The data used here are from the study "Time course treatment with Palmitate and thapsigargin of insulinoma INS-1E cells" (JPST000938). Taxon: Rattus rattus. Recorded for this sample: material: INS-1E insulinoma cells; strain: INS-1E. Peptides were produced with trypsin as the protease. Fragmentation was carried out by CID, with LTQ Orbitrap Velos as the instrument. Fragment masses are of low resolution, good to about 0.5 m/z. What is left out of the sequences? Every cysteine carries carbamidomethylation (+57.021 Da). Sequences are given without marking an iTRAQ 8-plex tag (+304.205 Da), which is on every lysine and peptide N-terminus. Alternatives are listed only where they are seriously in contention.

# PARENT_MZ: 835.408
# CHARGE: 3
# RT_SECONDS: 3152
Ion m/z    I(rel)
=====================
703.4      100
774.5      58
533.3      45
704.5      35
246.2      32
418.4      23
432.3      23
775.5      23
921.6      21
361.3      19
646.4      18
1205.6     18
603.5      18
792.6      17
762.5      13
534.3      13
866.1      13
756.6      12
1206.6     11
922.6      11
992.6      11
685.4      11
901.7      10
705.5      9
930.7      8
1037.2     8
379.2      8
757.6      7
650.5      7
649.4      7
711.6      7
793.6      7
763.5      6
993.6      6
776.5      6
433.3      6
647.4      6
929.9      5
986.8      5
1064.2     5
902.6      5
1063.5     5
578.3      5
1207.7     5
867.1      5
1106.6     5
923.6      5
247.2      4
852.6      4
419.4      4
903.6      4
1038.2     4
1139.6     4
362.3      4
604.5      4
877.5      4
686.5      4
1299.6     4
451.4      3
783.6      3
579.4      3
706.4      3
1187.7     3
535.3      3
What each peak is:
246.2	y2+
361.3	y3+
432.3	y4+
533.3	y5+
646.4	y6+
703.4	y7+
774.5	y8+
921.6	y9+
1139.6	y11+
1299.6	y12+
650.5	y12++
418.4	b1+
578.3	b2+
649.4	b3+
762.5	b4+
877.5	b5+
1106.6	b7+
1205.6	b8+
603.5	b8++
792.6	b11++
866.1	b12++
901.7	b13++
929.9	b14++
986.8	b15++
1037.2	b16++
685.4	y7-H2O+
1187.7	b8-H2O+
783.6	b11-H2O++
992.6	b6+ or y10+
362.3	y3+ M+1
419.4	b1+ M+1
433.3	y4+ M+1
534.3	y5+ M+1
647.4	y6+ M+1
704.5	y7+ M+1
763.5	b4+ M+1
775.5	y8+ M+1
922.6	y9+ M+1
1206.6	b8+ M+1
Potential peptides:
1. ICALDDNVCM[Oxidation]AFAGLTADAR (high)
Molecular formula: C97[13C]7H170N29[15N]O35S3; Calculated monoisotopic mass: 2503.1812 Da; Share of listed intensity explained: 82%; Bond coverage: 16 of 19; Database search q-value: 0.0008; Observed mass: 2503.202 Da; Order not fixed by the main ion series: D6-N7, M10-A11, A19-R20